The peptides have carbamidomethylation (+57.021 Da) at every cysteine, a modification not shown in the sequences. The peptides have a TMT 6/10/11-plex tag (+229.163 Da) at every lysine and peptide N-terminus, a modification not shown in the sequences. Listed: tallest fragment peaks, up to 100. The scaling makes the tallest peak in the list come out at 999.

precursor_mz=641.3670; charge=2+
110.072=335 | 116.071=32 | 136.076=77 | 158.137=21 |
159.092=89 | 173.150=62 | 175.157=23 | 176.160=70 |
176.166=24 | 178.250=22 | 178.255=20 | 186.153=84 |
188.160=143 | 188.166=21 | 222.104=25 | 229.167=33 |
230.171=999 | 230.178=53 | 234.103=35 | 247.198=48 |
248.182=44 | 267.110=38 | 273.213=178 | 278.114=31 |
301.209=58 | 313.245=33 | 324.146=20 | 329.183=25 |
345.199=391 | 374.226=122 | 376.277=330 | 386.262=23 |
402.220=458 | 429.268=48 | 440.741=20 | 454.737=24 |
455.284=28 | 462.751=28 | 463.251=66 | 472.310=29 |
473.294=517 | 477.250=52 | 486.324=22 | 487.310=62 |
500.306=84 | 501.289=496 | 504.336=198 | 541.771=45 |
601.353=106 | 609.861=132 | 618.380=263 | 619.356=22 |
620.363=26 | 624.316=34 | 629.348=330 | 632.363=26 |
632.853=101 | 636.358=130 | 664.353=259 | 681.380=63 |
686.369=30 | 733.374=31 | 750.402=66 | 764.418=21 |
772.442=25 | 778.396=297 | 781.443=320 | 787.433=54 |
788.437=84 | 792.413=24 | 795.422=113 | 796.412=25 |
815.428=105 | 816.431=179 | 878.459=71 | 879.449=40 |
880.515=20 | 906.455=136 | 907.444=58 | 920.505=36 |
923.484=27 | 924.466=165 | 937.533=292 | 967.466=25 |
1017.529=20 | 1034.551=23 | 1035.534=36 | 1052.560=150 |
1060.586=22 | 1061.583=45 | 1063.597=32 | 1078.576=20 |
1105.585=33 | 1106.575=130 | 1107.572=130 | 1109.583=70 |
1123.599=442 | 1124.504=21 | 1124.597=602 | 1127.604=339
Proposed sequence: DGVYNQK
Probability correct: 99%
PTMs: only the fixed ones
Molecular formula: C51[13C]8H94N12[15N]2O17
Cleavages seen: 6 of 6
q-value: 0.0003
Observed mass: 1280.719 Da
Order not fixed by the main ion series: none
Identified fragments:
imm Y: 136.076
tag ion: 230.171
b_1: 345.199
a_2: 374.226
y_1: 376.277
b_2: 402.220
a_3: 473.294
y_2-H2O: 486.324
y_2-NH3: 487.310
b_3: 501.289
y_2: 504.336
y_3-NH3: 601.353
y_3: 618.380
parent-H2O++: 632.363
parent-NH3++: 632.853
a_4: 636.358
b_4: 664.353
a_5: 750.402
y_4-NH3: 764.418
b_5: 778.396
y_4: 781.443
a_6: 878.459
y_5: 880.515
b_6: 906.455
y_6-NH3: 920.505
y_6: 937.533

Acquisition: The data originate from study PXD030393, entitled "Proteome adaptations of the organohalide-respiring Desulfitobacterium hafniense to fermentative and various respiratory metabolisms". Sample: Desulfitobacterium hafniense DCB-2. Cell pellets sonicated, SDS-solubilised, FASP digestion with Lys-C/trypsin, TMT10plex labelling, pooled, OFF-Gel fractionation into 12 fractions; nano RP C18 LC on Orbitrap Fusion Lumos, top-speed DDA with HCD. Sample conditions: strain: DCB-2; material: cells; extract: OFF-Gel peptide fraction; fraction: 05. Proteolysis: trypsin. Precursors were fragmented using HCD; instrument: Orbitrap Fusion Lumos.